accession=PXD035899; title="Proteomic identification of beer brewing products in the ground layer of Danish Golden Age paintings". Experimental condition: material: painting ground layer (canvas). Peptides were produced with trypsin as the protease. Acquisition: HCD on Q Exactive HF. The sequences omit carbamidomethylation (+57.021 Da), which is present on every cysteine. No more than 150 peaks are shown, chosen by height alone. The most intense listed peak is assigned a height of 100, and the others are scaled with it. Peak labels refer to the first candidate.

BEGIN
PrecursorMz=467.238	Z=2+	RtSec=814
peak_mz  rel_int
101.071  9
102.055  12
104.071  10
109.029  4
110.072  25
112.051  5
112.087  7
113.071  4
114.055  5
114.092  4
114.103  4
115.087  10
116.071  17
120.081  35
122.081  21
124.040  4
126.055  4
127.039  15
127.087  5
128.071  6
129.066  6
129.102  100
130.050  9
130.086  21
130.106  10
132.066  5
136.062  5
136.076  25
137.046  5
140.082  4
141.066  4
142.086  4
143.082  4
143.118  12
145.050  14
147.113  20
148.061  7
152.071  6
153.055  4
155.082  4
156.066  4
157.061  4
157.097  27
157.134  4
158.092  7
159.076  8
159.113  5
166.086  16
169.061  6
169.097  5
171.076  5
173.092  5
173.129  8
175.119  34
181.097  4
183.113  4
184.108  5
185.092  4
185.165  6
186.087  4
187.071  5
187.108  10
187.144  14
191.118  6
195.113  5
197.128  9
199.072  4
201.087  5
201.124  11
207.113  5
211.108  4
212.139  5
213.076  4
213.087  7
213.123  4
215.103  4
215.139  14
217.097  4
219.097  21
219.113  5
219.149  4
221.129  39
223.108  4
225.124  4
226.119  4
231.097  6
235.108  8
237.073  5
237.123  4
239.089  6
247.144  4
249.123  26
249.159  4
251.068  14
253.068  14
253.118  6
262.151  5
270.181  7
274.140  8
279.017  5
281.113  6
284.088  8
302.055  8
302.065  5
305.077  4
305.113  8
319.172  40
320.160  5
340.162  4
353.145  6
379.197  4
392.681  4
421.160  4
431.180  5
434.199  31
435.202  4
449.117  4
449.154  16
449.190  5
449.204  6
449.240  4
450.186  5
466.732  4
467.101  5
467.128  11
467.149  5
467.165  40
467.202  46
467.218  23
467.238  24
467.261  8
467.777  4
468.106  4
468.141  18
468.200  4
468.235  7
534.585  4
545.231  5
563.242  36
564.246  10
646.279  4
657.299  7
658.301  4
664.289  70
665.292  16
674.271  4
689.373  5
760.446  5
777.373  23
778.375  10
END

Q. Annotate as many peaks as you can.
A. 175.119 y1 +R, 262.151 y2 +S, 319.172 y3 +G, 434.199 y4 +D, 563.242 y5 +E, 664.289 y6 +T, 777.373 y7 +I, 157.097 b2 +GV, 270.181 b3 +I, 158.092 y1-NH3, 545.231 y5-H2O, 646.279 y6-H2O, 129.102 a2, 467.238 p 2+, 102.055 imm(E), 112.087 imm(R-NH3), 130.106 a2 iso1, 435.202 y4 iso1, 564.246 y5 iso1, 665.292 y6 iso1, 778.375 y7 iso1

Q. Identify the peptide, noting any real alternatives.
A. GVITEDGSR
Match confidence: secure, 99%

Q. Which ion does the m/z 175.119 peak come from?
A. That's y1 at m/z 175.119, in other words the last residue (R), charge 1+.

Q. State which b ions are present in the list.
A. b2 and b3.

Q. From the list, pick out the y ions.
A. y1, y2, y3, y4, y5, y6 and y7.